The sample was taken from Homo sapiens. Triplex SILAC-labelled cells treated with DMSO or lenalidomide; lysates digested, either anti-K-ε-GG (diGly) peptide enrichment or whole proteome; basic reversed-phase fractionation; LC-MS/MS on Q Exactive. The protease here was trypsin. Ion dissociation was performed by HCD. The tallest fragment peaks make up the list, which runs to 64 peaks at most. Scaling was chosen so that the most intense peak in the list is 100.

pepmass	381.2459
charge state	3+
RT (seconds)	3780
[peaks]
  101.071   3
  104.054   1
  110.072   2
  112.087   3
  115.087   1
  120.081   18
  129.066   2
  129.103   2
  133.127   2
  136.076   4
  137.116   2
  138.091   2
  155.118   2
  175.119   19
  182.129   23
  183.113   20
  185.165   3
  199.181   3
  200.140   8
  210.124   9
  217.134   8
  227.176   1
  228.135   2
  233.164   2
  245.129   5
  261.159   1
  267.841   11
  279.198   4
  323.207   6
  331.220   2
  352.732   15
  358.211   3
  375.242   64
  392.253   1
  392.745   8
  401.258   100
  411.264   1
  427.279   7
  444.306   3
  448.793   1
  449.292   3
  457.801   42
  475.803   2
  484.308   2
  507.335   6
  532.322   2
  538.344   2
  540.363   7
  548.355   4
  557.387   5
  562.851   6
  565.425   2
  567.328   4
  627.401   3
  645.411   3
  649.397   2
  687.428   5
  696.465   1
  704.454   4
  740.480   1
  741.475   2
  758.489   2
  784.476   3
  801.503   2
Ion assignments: y1 +R (175.12); y2 +R (331.22); y3 +L (444.31); y4 +L (557.39); y4++ (279.20); y5 +F (704.45); y5++ (352.73); y6 +P (801.50); y6++ (401.26); y6+++ (267.84); y7++ +L (457.80); y8++ +V (507.34); b2 +QV (228.14); b8++ (484.31); y3-NH3 (427.28); y4-NH3 (540.36); y5-NH3 (687.43); y6-NH3 (784.48); y6-NH3++ (392.75); y7-NH3++ (449.29); b2-H2O (210.12); b3-H2O (323.21); b5-H2O (567.33); a1 (101.07); a2 (200.14); precursor-H2O+++ (375.24); int(LL-CO) (199.18); int(PF-CO) (217.13); int(LL) (227.18); int(FL-CO) (233.16); int(PF) (245.13); int(FL) (261.16); int(LPF) (358.21); int(PFLLR) (627.40); R-NH3 immonium (112.09); F immonium (120.08)
Top hit: QVLPFLLRR - 99%
PTMs: none
Molecular formula: C54H92N16O11
Calculated mass: 1140.7131 Da
Cleavages seen: 8 of 8
Source protein: TATA-binding protein-associated factor 172 (BTAF1, O14981)
Protein positions: 1495-1503
Order taken from the database: none